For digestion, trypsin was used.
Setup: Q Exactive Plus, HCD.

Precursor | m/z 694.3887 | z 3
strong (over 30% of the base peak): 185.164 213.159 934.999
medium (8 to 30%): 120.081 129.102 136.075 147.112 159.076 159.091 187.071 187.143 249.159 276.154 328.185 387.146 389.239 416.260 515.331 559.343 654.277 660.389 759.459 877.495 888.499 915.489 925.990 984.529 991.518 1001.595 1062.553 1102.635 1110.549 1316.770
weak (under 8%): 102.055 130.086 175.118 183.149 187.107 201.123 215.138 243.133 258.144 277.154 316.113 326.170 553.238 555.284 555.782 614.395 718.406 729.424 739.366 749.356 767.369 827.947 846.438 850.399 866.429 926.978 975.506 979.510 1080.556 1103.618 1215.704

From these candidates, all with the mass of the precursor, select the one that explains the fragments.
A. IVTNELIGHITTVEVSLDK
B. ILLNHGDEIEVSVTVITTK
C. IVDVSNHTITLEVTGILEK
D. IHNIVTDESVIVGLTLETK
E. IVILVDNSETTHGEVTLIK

It is C, IVDVSNHTITLEVTGILEK.

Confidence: 0.99
Interpreted peaks:
mz,ion
147.112,y1
276.154,y2
389.239,y3
559.343,y5
660.389,y6
759.459,y7
888.499,y8
1001.595,y9
1102.635,y10
1215.704,y11
1316.770,y12
827.947,y15^2+
877.495,y16^2+
934.999,y17^2+
984.529,y18^2+
213.159,b2
328.185,b3
866.429,b8
979.510,b9
1080.556,b10
129.102,y1-18
130.086,y1-17
258.144,y2-18
718.406,y13-18^2+
925.990,y17-18^2+
1062.553,b10-18
185.164,a2
159.076,int. TG
187.107,int. VS
187.143,int. TI-28
201.123,int. VT
215.138,int. TI
243.133,int. LE
102.055,imm. E